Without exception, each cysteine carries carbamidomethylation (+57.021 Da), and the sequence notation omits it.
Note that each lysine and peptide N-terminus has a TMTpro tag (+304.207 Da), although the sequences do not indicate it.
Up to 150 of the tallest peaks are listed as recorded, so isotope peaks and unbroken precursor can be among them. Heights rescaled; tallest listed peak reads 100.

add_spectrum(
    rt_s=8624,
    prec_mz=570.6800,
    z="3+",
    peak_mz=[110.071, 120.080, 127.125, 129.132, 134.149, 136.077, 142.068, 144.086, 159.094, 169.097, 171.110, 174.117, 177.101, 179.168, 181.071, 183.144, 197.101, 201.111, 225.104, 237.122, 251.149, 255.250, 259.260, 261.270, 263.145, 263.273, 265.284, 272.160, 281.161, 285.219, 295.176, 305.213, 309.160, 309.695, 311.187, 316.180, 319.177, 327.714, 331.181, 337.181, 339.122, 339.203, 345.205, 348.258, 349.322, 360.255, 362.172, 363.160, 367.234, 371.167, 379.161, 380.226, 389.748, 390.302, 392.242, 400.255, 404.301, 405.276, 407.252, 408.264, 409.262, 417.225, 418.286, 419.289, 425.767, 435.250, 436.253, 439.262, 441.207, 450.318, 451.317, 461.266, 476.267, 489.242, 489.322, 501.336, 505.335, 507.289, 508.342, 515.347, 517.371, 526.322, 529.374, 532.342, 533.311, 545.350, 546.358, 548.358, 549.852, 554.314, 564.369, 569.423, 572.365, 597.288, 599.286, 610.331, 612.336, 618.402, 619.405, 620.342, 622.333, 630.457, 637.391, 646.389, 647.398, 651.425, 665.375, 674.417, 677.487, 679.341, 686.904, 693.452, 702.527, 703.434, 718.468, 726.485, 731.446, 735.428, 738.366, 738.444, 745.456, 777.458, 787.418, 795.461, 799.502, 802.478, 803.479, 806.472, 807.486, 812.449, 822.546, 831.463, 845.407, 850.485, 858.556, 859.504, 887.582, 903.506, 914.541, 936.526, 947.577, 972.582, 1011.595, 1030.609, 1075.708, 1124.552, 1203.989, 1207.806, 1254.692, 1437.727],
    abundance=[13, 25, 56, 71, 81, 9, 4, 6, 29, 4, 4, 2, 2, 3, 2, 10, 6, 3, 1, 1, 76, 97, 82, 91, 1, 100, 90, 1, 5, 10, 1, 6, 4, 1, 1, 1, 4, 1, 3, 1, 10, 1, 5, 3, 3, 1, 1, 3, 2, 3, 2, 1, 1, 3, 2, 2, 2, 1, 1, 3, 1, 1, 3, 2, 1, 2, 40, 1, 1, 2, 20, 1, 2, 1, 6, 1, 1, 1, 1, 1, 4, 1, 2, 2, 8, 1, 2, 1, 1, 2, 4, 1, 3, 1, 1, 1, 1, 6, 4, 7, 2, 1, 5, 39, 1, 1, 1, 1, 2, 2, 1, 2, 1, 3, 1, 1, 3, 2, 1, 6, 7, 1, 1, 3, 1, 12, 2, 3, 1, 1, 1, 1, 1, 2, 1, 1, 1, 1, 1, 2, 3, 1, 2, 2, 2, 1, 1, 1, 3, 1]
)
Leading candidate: MPIVGLGTWK [0.99]
PTMs: only the fixed ones
Elemental formula: C68[13C]14H134N14[15N]4O18S
Theoretical neutral mass: 1709.0195 Da
Mass error: -0.8 ppm
Cleavages seen: 8 of 9
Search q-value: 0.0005
Fragment annotation:
y1 +K	451.32
y2 +W	637.39
y3 +T	738.44
y4 +G	795.46
b1 +M	436.25
b3 +PI	646.39
b4 +V	745.46
b5 +G	802.48
b7 +LG	972.58
y4-18	777.46
cleaved tag	305.21
reporter ion	127.13
reporter ion	129.13
reporter ion	134.15
b3 isotope	647.40
b5 isotope	803.48

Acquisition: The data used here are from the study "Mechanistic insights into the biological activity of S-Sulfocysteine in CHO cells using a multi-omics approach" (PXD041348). Species sampled: Cricetulus griseus. The sample: run type: fraction series; strain: CHO-K1 GS; material: cells; extract: tryptic peptides, high pH reversed-phase fraction; fraction: fraction 4. The peptides result from digestion with trypsin. Note that the instrument was timsTOF Pro.